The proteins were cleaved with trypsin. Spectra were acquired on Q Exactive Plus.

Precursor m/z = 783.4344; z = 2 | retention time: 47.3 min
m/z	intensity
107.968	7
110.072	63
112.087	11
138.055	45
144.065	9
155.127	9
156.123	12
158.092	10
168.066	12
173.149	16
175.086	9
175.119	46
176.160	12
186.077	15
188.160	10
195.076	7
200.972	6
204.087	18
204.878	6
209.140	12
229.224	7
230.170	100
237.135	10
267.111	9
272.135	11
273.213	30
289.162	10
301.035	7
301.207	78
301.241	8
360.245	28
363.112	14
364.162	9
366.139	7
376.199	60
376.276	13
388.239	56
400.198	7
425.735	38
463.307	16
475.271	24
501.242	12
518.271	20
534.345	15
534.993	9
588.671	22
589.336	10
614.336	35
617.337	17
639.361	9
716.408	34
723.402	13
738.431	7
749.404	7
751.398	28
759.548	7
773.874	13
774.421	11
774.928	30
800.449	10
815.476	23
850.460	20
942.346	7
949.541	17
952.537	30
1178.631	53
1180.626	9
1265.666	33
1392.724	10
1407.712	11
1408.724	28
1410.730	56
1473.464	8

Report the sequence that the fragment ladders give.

The 2+ precursor ion, m/z 783.4344, has neutral mass 1564.854 Da.

Series: y; read from: C-terminus; start: water plus a proton (19.018):
y1 175.119: +156.101 = R
y2 289.162: +114.043 = N
y4 518.271: +229.109 = perhaps Q + T (order unknown)
y5 617.337: +99.066 = V
y6 716.408: +99.071 = V
y7 815.476: +99.068 = V
y8 952.537: +137.061 = H
y10 1178.631: +226.094 = perhaps E + P (order unknown)
y11 1265.666: +87.035 = S
Delta mass, final y ion to intact peptide (MH+): 300.20 = A with the terminal +229.16

b ladder (N-terminus first), start = proton (1.007):
b1 301.207: +300.200 = A with the terminal +229.16
b2 388.239: +87.032 = S
b4 614.336: +226.097 = perhaps E + P (order unknown)
b5 751.398: +137.062 = H
b6 850.460: +99.062 = V
b7 949.541: +99.081 = V

The steps fix [+229.1629]-AS[gap 226.097]HVVV[gap 229.109]NR, where a mass stands for residues that they leave open.

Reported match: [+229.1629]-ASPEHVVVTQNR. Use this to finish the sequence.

- PE: calculated 226.095, observed 226.097
- TQ: calculated 229.106, observed 229.109
Total: 1564.852 Da calculated, 1564.854 Da from the precursor.

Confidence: 99%
Fragment matches: 110.072 -> immonium H, 112.087 -> immonium R-NH3, 158.092 -> y1-NH3+, 175.119 -> y1+, 209.140 -> internal HV-CO, 230.170 -> cleaved tag, 237.135 -> internal HV, 267.111 -> internal EH, 272.135 -> y2-NH3+, 273.213 -> a1+, 289.162 -> y2+, 301.207 -> b1+, 360.245 -> a2+, 364.162 -> internal PEH, 388.239 -> b2+, 400.198 -> y3-NH3+, 425.735 -> b6++, 475.271 -> b7++, 501.242 -> y4-NH3+, 518.271 -> y4+, 614.336 -> b4+, 617.337 -> y5+, 639.361 -> b10++, 716.408 -> y6+, 723.402 -> a5+, 751.398 -> b5+, 774.421 -> prec-H2O++, 774.928 -> prec-NH3++, 815.476 -> y7+, 850.460 -> b6+, 949.541 -> b7+, 952.537 -> y8+, 1178.631 -> y10+, 1265.666 -> y11+